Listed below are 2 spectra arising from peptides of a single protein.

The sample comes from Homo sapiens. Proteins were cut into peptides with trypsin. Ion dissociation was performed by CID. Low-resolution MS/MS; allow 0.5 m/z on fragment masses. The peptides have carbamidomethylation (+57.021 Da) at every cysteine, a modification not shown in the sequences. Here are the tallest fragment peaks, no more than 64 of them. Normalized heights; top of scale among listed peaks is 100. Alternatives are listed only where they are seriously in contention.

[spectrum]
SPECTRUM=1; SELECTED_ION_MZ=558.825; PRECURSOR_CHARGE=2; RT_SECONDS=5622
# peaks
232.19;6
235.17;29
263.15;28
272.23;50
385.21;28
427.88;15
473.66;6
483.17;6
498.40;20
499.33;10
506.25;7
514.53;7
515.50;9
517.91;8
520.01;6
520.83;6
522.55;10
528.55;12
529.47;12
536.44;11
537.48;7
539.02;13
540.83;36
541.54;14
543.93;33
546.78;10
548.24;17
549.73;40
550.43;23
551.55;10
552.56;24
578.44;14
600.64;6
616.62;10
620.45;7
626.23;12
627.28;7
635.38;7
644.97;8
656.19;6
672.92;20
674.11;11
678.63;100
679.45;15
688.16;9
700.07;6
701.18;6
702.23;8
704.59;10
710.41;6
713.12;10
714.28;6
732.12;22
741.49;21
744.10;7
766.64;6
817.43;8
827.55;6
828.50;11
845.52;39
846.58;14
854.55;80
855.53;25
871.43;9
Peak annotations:
  272.23 y2+
  385.21 y3+
  498.40 y4+
  741.49 y6+
  854.55 y7+
  427.88 y7++
  263.15 b2+
  845.52 b7+
  827.55 b7-H2O+
  828.50 b7-NH3+
  235.17 a2+
  549.73 precursor-H2O++
  846.58 b7+ M+1
  855.53 y7+ M+1
Rank 1: YVLDQILPR
Reliability: very high

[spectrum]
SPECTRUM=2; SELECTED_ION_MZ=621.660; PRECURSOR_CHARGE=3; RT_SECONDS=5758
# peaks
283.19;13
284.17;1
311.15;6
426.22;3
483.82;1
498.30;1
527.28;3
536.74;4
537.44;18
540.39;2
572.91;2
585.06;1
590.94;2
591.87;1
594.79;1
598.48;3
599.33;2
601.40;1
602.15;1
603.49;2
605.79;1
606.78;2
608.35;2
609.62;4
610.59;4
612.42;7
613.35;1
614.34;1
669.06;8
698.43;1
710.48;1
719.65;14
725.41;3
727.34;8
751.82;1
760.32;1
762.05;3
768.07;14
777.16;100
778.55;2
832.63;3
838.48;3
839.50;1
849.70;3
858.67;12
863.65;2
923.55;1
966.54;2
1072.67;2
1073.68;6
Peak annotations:
  612.42 y5+
  725.41 y6+
  838.48 y7+
  966.54 y8+
  669.06 y12++
  719.65 y13++
  777.16 y14++
  858.67 y15++
  311.15 b2+
  426.22 b3+
  527.28 b4+
  768.07 y14-H2O++
  608.35 b5-H2O+
  283.19 a2+
  613.35 y5+ M+1
  839.50 y7+ M+1
Rank 1: FYDTVGTIQLINDHVK
Reliability: very high

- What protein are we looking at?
  Kallistatin (SERPINA4, P29622).

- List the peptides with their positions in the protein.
  FYDTVGTIQLINDHVK (172-187), YVLDQILPR (327-335).

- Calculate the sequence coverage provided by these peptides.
  That is 25 of 427 residues, so 6%.